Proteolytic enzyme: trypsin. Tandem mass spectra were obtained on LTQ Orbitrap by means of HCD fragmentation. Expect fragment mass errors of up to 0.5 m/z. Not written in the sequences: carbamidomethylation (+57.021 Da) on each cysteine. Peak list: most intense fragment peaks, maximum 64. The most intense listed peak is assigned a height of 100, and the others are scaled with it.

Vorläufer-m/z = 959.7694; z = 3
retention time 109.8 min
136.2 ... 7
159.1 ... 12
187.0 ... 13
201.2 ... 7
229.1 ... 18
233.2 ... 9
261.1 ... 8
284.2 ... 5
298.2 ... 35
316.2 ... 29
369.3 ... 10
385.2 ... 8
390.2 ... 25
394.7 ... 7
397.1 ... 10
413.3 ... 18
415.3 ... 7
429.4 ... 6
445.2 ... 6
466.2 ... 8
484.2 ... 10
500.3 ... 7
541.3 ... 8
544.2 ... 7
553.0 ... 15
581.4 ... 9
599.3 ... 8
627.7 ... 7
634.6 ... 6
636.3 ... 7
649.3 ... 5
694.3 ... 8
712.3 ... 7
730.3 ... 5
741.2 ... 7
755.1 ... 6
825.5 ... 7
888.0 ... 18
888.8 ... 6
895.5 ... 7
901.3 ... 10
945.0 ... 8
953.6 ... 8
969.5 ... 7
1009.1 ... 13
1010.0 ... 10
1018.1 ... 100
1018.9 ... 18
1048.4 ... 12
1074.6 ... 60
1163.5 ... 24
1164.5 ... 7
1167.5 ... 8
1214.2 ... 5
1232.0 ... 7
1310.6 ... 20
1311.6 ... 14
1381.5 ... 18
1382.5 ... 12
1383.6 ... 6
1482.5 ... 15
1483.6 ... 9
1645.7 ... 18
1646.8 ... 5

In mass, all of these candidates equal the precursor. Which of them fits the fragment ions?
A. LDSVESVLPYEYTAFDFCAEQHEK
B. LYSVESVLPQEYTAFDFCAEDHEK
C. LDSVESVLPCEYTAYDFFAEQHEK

A fits best.

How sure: high, 99%
Peak labels: 136.2 [immonium Y]; 201.2 [a2+]; 229.1 [b2+]; 298.2 [b3-H2O+]; 316.2 [b3+]; 397.1 [b4-H2O+]; 413.3 [y3+]; 415.3 [b4+]; 541.3 [y4+]; 544.2 [b5+]; 712.3 [b7-H2O+]; 730.3 [b7+]; 741.2 [y6+]; 825.5 [b8-H2O+]; 888.0 [y14++]; 901.3 [y7+]; 969.5 [y15++]; 1009.1 [y16-H2O++]; 1018.1 [y16++]; 1048.4 [y8+]; 1074.6 [y17++]; 1163.5 [y9+]; 1164.5 [y9+ M+1]; 1167.5 [y19++]; 1232.0 [y20++]; 1310.6 [y10+]; 1311.6 [y10+ M+1]; 1381.5 [y11+]; 1482.5 [y12+]; 1483.6 [y12+ M+1]; 1645.7 [y13+]; 1646.8 [y13+ M+1]